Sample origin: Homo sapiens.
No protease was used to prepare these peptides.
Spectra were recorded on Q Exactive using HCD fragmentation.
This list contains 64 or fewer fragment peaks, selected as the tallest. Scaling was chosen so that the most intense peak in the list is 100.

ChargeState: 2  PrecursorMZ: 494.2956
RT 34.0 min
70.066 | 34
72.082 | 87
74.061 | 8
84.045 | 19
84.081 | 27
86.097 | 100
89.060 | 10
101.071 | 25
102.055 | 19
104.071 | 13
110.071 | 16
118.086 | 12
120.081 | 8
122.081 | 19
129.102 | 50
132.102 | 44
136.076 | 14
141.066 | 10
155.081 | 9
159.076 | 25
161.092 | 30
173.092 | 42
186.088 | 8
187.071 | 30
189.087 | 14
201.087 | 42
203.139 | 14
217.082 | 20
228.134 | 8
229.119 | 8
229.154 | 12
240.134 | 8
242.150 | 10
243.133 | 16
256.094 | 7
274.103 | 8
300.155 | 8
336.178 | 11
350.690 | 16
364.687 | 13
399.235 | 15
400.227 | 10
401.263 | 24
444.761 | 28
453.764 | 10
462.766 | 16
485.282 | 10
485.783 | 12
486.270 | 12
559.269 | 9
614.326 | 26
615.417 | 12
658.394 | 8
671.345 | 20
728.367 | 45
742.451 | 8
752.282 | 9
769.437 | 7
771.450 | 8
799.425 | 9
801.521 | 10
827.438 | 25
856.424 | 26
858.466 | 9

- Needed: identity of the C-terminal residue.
  V, valine.

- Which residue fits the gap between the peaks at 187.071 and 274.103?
  Peak-to-peak difference 87.032; matches serine (S), residue mass 87.032.

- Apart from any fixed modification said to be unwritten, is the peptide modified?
  No, nothing to report.

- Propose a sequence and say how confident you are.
  GESVKKIQV
Match probability: 0.98
Not ruled out: nothing close

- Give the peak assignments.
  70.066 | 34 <?>
72.082 | 87 <Imm-V>
74.061 | 8 <?>
84.045 | 19 <Imm-E-H2O>
84.081 | 27 <Imm-K-NH3>
86.097 | 100 <Imm-L/I>
89.060 | 10 <?>
101.071 | 25 <Imm-Q>
102.055 | 19 <Imm-E>
104.071 | 13 <?>
110.071 | 16 <?>
118.086 | 12 <y(1)>
120.081 | 8 <?>
122.081 | 19 <?>
129.102 | 50 <?>
132.102 | 44 <?>
136.076 | 14 <?>
141.066 | 10 <?>
155.081 | 9 <?>
159.076 | 25 <a(2)>
161.092 | 30 <?>
173.092 | 42 <?>
186.088 | 8 <?>
187.071 | 30 <b(2)>
189.087 | 14 <?>
201.087 | 42 <?>
203.139 | 14 <?>
217.082 | 20 <?>
228.134 | 8 <y(2)-H2O>
229.119 | 8 <y(2)-NH3>
229.154 | 12 <?>
240.134 | 8 <?>
242.150 | 10 <?>
243.133 | 16 <?>
256.094 | 7 <b(3)-H2O>
274.103 | 8 <b(3)>
300.155 | 8 <?>
336.178 | 11 <?>
350.690 | 16 <?>
364.687 | 13 <?>
399.235 | 15 <?>
400.227 | 10 <?>
401.263 | 24 <y(7)++>
444.761 | 28 <?>
453.764 | 10 <?>
462.766 | 16 <?>
485.282 | 10 <?>
485.783 | 12 <precursor-NH3++>
486.270 | 12 <?>
559.269 | 9 <?>
614.326 | 26 <?>
615.417 | 12 <y(5)>
658.394 | 8 <?>
671.345 | 20 <?>
728.367 | 45 <?>
742.451 | 8 <b(7)>
752.282 | 9 <?>
769.437 | 7 <?>
771.450 | 8 <?>
799.425 | 9 <?>
801.521 | 10 <y(7)>
827.438 | 25 <?>
856.424 | 26 <?>
858.466 | 9 <?>

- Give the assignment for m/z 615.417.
  Ion y(5) is the peak at m/z 615.417: the last 5 residues (KKIQV), charge 1+.